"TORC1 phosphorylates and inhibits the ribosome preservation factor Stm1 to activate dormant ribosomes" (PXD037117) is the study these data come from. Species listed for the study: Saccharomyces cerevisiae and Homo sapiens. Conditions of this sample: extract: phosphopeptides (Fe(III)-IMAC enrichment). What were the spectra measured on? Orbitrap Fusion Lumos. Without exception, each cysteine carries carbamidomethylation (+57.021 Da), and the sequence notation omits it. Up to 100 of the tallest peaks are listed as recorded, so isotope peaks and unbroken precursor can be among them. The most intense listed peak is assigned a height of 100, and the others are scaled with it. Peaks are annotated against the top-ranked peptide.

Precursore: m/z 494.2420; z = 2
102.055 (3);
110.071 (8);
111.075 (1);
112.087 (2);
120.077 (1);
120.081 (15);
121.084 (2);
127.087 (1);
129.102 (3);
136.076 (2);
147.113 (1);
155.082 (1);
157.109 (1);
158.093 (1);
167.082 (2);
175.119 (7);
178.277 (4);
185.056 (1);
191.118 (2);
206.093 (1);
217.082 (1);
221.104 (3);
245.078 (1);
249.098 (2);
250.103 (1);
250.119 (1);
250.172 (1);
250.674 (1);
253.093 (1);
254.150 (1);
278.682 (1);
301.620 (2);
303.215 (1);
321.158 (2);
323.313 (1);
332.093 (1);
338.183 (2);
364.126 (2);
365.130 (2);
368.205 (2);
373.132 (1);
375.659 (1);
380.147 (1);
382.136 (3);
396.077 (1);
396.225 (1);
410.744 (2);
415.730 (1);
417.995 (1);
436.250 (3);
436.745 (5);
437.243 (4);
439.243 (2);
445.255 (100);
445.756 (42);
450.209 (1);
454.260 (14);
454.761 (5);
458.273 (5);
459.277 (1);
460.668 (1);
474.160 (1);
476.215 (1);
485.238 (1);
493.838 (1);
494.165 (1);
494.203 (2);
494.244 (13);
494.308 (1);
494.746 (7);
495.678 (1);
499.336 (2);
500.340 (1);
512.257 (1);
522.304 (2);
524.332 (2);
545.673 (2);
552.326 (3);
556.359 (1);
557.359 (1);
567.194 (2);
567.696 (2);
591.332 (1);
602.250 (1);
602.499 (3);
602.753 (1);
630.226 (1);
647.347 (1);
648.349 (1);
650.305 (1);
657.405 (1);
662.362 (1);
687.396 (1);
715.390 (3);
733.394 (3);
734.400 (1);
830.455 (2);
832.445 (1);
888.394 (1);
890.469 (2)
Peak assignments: 175.119 = y1; 338.183 = y2; 888.394 = y6; 650.305 = b5; 157.109 = y1-H2O; 158.093 = y1-NH3; 321.158 = y2-NH3; 439.243 = b4-H3PO4; 552.326 = b5-H3PO4; 715.390 = b6-H3PO4; 445.255 = prec-H3PO4²⁺; 485.238 = prec-H2O²⁺; 494.244 = prec²⁺; 112.087 = R-NH3 immonium; 136.076 = Y immonium; 445.756 = prec-H3PO4²⁺+i; 494.746 = prec²⁺+i
Shortlist:
* VRS[Phospho]NLYR [high, 99%]
Modified residues: phosphorylation on S3 | Precursor error: -0.4 ppm | Intensity explained: 53% | Measured neutral mass: 986.469 Da | Order not fixed by the main ion series: R2-L5